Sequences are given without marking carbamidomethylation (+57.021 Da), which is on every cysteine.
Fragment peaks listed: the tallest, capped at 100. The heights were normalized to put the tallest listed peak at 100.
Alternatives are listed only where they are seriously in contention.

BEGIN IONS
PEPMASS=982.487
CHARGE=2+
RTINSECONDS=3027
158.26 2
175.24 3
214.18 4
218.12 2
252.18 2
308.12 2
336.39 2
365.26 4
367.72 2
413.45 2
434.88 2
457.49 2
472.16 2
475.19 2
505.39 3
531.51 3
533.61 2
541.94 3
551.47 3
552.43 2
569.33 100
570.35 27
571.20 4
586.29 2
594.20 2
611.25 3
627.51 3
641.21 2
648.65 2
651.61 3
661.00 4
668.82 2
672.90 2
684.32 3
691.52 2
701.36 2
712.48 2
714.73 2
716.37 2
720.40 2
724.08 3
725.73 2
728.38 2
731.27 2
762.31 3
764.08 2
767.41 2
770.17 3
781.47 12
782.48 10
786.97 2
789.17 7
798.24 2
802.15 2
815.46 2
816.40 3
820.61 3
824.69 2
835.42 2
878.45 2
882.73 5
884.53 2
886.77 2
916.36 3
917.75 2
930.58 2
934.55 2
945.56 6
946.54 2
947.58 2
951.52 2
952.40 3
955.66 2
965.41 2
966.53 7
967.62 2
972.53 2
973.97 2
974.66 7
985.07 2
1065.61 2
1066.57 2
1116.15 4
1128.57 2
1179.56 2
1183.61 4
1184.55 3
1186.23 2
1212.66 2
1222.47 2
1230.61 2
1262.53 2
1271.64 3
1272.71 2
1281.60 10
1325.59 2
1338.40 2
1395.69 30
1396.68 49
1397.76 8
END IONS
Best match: GRPGVQADWPTDDPPLSR
P(correct): 90%
Modified residues: none | Elemental formula: C85H130N26O28 | Bonds covered: 5 of 17 | Neutral mass: 1962.959 Da
Assignments: 175.24 (y1), 214.18 (b2), 551.47 (y5-H2O), 569.33 (y5), 570.35 (y5 isotope), 684.32 (y6), 781.47 (b8), 1183.61 (y10), 1184.55 (y10 isotope), 1281.60 (y11-NH3), 1395.69 (b13)

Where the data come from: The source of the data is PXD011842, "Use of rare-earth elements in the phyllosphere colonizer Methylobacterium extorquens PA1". Sample origin: Methylorubrum extorquens PA1. Sample conditions: strain: PA1; material: bacterial cells. Peptides were produced with trypsin as the protease. Setup: Orbitrap Fusion, HCD. Low-resolution MS/MS; allow 0.5 m/z on fragment masses.